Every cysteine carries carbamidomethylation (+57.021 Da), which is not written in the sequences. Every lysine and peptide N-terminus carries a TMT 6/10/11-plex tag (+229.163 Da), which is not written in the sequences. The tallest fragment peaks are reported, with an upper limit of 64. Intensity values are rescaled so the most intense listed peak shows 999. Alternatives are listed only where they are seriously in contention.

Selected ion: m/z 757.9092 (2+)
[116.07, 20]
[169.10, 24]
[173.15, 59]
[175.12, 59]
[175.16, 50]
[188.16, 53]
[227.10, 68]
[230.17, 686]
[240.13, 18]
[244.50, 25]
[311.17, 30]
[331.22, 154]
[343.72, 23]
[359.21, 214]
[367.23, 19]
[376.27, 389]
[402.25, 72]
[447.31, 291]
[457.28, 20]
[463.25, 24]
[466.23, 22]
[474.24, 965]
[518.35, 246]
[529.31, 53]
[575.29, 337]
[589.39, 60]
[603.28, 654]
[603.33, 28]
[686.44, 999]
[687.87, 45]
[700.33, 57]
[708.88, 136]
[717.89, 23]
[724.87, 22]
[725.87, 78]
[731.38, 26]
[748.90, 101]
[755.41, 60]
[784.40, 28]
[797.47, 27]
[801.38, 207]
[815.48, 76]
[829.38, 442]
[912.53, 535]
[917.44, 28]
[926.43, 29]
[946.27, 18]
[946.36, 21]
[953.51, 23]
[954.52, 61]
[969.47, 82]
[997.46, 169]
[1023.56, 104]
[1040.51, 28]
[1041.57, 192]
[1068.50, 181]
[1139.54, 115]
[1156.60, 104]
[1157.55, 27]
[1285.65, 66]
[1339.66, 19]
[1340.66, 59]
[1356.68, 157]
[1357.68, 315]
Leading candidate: EDEPEPAAAK [high]
PTMs: only the fixed ones | Theoretical neutral mass: 1513.8030 Da | Intensity explained: 82% | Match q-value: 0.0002 | Precursor neutral mass: 1513.804 Da | Stretches of unproven order: none
Matched peaks:
169.10: int(PA)
227.10: int(EP)
230.17: intact tag
240.13: int(PAA)
311.17: int(PAAA)
331.22: a1
343.72: y5++
359.21: b1
376.27: y1
447.31: y2
466.23: int(PEPAA)
474.24: b2
518.35: y3
575.29: a3
589.39: y4
603.28: b3
686.44: y5
700.33: b4
748.90: p-H2O++
797.47: y6-H2O
801.38: a5
815.48: y6
829.38: b5
912.53: y7
926.43: b6
969.47: a7
997.46: b7
1023.56: y8-H2O
1040.51: a8
1041.57: y8
1068.50: b8
1139.54: b9
1156.60: y9

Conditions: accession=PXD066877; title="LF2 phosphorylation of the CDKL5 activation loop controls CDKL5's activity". The specimen is from Chlamydomonas reinhardtii. Sample details: method: TMT 6-plex, Q Exactive Plus. The protease here was trypsin. MS2 fragmentation method: HCD.